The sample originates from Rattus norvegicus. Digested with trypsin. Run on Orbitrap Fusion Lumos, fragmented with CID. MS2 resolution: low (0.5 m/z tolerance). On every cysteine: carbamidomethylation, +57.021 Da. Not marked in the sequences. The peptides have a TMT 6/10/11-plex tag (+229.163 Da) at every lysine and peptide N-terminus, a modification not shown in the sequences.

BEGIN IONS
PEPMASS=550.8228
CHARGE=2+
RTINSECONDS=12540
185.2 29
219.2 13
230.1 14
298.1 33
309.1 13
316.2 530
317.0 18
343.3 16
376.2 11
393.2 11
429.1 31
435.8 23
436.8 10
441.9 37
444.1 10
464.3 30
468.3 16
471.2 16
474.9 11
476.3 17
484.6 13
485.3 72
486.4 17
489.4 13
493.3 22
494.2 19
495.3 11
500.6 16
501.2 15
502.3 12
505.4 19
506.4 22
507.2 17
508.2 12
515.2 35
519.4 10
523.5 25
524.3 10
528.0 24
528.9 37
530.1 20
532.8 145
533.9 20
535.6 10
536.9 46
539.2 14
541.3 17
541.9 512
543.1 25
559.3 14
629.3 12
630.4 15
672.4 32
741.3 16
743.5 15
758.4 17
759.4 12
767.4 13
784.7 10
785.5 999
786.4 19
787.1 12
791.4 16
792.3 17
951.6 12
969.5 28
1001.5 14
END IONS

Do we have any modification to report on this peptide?
No modifications to list.

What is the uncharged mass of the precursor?
1099.631 Da [(m/z − 1.00728) × 2].

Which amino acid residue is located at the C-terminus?
The residue is leucine or isoleucine (L/I).

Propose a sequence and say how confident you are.
LAEELPSL
Confidence: high
Other candidates: none

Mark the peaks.
y(3) (316.2), y(4) (429.1), b(4) (672.4), b(5) (785.5), b(7) (969.5), y(3)-H2O (298.1), a(3) (515.2), precursor-H2O 2+ (541.9), b(5) isotope (786.4)

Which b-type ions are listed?
b4, b5 and b7.